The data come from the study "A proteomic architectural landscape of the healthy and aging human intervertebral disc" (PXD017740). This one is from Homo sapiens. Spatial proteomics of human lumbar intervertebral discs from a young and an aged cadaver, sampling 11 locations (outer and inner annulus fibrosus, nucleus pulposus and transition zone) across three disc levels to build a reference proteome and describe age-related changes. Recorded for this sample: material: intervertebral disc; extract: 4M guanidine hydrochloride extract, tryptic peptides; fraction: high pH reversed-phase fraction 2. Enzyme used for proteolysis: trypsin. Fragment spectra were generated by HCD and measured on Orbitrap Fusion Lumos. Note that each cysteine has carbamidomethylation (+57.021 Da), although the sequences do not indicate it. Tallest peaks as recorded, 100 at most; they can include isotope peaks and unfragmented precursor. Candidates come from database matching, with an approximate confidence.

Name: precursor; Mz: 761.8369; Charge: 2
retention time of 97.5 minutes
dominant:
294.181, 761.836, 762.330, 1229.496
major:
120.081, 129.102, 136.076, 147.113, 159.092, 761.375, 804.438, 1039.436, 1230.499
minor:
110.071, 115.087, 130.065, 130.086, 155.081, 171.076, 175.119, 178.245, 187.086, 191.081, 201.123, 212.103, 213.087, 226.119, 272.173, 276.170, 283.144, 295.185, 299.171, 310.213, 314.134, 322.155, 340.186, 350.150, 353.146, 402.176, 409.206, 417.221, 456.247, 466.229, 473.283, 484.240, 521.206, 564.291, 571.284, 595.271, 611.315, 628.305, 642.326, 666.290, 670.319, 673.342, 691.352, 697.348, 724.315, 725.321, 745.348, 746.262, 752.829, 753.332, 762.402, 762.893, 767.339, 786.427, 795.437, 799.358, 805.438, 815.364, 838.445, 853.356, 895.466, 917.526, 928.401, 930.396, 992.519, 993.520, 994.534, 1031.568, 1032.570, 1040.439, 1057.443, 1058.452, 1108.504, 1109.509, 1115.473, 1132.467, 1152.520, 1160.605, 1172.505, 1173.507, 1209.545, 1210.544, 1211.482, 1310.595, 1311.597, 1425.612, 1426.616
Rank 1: PDTGLWEEEGDFK, probability 99%
PTMs: none; Chemical formula: C68H95N15O25; Share of listed intensity explained: 51%; Bond coverage: 12 of 12; Cleavage: one end was not made by the enzyme
Matched peaks: F immonium at 120.081, y1-H2O+ at 129.102, y1-NH3+ at 130.086, y1+ at 147.113, W immonium at 159.092, b2+ at 213.087, y2-H2O+ at 276.170, y2+ at 294.181, y2+ iso1 at 295.185, b3+ at 314.134, b4-H2O+ at 353.146, y3+ at 409.206, a5+ at 456.247, y4+ at 466.229, b5+ at 484.240, y5+ at 595.271, a6+ at 642.326, b6+ at 670.319, y6+ at 724.315, y6+ iso1 at 725.321, precursor-H2O++ at 752.829, precursor-H2O++ iso1 at 753.332, precursor++ at 761.836, b7+ at 799.358, y7+ at 853.356, b8+ at 928.401, y8+ at 1039.436, y8+ iso1 at 1040.439, b9+ at 1057.443, b9+ iso1 at 1058.452, y9+ at 1152.520, y10+ at 1209.545, y10+ iso1 at 1210.544, b11-H2O+ at 1211.482, b11+ at 1229.496, b11+ iso1 at 1230.499, y11+ at 1310.595, y11+ iso1 at 1311.597, y12+ at 1425.612, y12+ iso1 at 1426.616